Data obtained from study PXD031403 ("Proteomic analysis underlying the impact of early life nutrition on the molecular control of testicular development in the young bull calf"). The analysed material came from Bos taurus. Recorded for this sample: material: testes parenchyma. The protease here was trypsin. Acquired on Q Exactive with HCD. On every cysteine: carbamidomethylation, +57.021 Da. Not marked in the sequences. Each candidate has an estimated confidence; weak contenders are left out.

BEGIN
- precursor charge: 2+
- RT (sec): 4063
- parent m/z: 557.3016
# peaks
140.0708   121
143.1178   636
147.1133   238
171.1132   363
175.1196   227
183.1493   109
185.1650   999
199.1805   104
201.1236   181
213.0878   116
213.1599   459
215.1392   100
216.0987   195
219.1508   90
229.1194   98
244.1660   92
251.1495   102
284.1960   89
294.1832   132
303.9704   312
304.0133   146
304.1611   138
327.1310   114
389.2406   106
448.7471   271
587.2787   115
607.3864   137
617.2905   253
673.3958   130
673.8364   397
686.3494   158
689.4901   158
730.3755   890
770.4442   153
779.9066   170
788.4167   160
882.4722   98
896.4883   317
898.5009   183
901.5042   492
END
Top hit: TNQYSILFK
Certainty: 0.90
Intensity explained: 12%
Species: Bos taurus
Neutral mass: 1112.589 Da
Order taken from the database: T1-N2, S5-L7
Identified fragments: y1 = 147.1133 | b2 = 216.0987 | y7 = 898.5009 | y6 = 770.4442 | y5 = 607.3864 | y2 = 294.1832 | b3-NH3 = 327.1310